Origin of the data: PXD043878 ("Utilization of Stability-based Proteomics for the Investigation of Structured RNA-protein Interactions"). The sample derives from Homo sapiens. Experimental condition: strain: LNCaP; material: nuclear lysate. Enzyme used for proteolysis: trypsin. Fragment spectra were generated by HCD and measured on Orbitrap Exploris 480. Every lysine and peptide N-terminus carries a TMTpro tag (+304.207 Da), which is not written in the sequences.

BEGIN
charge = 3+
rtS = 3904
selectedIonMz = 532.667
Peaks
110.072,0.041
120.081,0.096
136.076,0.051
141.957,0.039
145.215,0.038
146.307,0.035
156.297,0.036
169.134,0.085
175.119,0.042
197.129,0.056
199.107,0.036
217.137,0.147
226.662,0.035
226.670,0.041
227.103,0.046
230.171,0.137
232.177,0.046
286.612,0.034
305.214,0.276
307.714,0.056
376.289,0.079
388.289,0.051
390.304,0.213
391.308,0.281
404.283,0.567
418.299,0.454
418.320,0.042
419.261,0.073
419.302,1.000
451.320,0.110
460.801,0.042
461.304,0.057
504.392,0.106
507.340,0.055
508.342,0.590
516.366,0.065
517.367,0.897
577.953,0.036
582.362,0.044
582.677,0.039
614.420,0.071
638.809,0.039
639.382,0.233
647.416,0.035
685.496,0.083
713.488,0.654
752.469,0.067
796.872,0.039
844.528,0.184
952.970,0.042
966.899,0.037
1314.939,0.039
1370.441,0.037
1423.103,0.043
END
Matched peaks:
ion	m/z
y1 +K	451.320
y2 +G	508.342
y3 +M	639.382
y4 +L	752.469
b1 +V	404.283
b2 +I	517.367
b3 +P	614.420
b4 +V	713.488
b5 +M	844.528
a1	376.289
a4	685.496
internal-PV-28	169.134
internal-PV	197.129
cleaved tag	305.214
Plausible peptides:
1. VIPVMLMGK, probability 99%
PTMs: only the fixed ones | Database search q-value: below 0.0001 | From protein: Adenosine 3'-phospho 5'-phosphosulfate transporter 1 (SLC35B2, Q8TB61) | Protein positions: 220-228 | Order not shown by the fragments: none